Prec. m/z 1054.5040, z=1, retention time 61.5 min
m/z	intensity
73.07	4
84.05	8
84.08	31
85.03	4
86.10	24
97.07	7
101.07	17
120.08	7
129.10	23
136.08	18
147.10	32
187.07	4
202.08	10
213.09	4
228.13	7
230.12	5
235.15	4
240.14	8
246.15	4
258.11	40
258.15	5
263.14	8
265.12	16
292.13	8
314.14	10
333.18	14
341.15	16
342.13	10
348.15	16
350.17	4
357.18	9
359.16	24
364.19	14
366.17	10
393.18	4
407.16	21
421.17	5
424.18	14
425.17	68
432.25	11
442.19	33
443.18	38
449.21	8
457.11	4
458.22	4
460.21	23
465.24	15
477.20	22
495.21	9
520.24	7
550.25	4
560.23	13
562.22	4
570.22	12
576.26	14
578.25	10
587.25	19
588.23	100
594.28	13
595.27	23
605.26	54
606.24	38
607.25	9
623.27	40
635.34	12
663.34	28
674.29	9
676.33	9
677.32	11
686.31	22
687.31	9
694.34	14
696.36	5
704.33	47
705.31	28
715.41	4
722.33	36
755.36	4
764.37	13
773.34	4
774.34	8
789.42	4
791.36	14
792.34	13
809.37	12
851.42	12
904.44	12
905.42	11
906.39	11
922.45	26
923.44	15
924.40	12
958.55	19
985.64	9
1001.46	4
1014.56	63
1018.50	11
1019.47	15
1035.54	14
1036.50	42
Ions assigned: y(2) at 246.15, y(3) at 333.18, y(4) at 432.25, y(6) at 696.36, b(2) at 258.11, b(3) at 359.16, b(4) at 460.21, b(5) at 623.27, b(6) at 722.33, b(7) at 809.37, y(2)-H2O at 228.13, b(4)-H2O at 442.19, b(4)-NH3 at 443.18, b(5)-H2O at 605.26, b(5)-NH3 at 606.24, b(6)-H2O at 704.33, b(6)-NH3 at 705.31, b(7)-H2O at 791.36, b(7)-NH3 at 792.34, b(8)-NH3 at 906.39, a(1) at 101.07, a(2) at 230.12, a(6) at 694.34, prec-H2O at 1036.50, int. TTY-H2O at 348.15, int. YVS at 350.17, int. TYV at 364.19, int. TTY at 366.17, int. ETTY at 495.21, Imm-E-H2O at 84.05, Imm-L/I at 86.10, Imm-Y at 136.08
Call: QETTYVSNL, almost certain, 99%
Chemical formula: C45H71N11O18
Monoisotopic mass: 1053.4979 Da
Precursor error: -1.1 ppm
Intensity explained: 41%
Bond coverage: 6 of 8
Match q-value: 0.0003
From protein: GPN-loop GTPase 1 (GPN1, Q9HCN4)
Species: Homo sapiens
Residues whose order the peaks leave open: Q1-E2, N8-L9

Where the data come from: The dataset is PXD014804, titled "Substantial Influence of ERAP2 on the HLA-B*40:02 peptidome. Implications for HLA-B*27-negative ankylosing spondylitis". Species of origin: Homo sapiens. Conditions of this sample: strain: HMy2.C1R transfected with HLA-B*40:02; material: B lymphoblastoid cells; extract: HLA class I-bound peptides (W6/32 immunoaffinity, acid elution). Enzyme field: none; sample not digested. Tandem mass spectra were obtained on Q Exactive by means of HCD fragmentation.